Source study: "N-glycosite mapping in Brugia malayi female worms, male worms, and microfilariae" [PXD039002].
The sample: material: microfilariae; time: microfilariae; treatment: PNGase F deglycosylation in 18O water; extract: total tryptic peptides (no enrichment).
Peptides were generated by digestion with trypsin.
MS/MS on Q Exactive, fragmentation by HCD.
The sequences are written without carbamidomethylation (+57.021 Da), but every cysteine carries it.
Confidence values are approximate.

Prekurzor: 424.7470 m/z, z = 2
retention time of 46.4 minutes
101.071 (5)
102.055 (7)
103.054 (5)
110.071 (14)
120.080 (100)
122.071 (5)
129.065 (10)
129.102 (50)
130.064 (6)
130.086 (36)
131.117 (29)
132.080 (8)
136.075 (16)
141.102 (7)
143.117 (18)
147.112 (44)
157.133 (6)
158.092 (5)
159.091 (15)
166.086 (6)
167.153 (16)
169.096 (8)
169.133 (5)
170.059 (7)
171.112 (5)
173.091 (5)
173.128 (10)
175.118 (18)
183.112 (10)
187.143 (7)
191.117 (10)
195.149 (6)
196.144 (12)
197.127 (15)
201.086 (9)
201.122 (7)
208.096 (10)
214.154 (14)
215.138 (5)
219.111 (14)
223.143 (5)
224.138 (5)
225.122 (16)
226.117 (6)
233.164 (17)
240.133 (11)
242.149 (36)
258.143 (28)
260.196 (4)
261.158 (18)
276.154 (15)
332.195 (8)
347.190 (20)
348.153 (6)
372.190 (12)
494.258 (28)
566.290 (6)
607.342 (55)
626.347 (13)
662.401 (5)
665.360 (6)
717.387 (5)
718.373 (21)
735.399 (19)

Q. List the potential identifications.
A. IQIFAEK
Match confidence: very high

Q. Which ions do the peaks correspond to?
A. y(1) 147.112 | y(2) 276.154 | y(3) 347.190 | y(4) 494.258 | y(5) 607.342 | y(6) 735.399 | b(2) 242.149 | y(1)-H2O 129.102 | y(1)-NH3 130.086 | y(2)-H2O 258.143 | y(6)-H2O 717.387 | y(6)-NH3 718.373 | b(2)-H2O 224.138 | b(2)-NH3 225.122 | a(2) 214.154 | internal AE-CO 173.091 | internal FA-CO 191.117 | internal AE 201.086 | internal FA 219.111 | internal IF-CO 233.164 | internal IF 261.158 | internal IFA 332.195 | internal FAE 348.153 | imm Q 101.071 | imm E 102.055 | imm F 120.080

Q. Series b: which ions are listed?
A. b2.